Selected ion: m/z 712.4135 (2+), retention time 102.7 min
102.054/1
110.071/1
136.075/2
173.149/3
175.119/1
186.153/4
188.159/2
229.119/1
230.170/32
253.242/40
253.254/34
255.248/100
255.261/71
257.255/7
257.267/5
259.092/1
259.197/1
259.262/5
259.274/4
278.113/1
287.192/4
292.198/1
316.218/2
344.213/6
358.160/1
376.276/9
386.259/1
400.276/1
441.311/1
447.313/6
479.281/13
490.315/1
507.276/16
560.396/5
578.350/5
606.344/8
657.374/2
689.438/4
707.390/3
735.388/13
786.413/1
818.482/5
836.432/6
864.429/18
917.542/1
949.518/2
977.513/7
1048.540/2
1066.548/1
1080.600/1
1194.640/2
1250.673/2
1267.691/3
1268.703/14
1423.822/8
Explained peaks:
376.276	y(1) +K(+229.16)
447.313	y(2) +A
560.396	y(3) +L
689.438	y(4) +E
818.482	y(5) +E
917.542	y(6) +V
287.192	b(1) +(+229.16)-G
344.213	b(2) +G
507.276	b(3) +Y
606.344	b(4) +V
735.388	b(5) +E
864.429	b(6) +E
977.513	b(7) +L
259.197	a(1)
316.218	a(2)
479.281	a(3)
578.350	a(4)
707.390	a(5)
836.432	a(6)
949.518	a(7)
1423.822	p
358.160	int VEE
102.054	Imm-E
136.075	Imm-Y
230.170	whole tag
Peptide: (+229.16)-GGYVEELAK(+229.16)
Conf.: near certain
PTMs: a TMT 6/10/11-plex tag on the N-terminus and a TMT 6/10/11-plex tag on K9 | Formula: C59[13C]8H108N12[15N]2O19 | Calculated mass: 1422.8124 Da | Share of listed intensity explained: 36% | Source protein: beta-N-acetylhexosaminidase (B0FN50) | Location: 232-240 | Organism: Mytilus galloprovincialis | Measured neutral mass: 1422.812 Da | Residues whose order the peaks leave open: none

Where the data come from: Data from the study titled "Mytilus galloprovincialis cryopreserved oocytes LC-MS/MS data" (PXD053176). Sample from Mytilus galloprovincialis. Sample details: material: oocytes; multiplexed conditions: seawater control, DMSO 1.5 M, ethylene glycol 1.5 M, each cryoprotectant with flash freezing or monitored slow freezing; fraction: 3. Proteins were proteolysed with trypsin. The instrument used was LTQ Orbitrap Elite.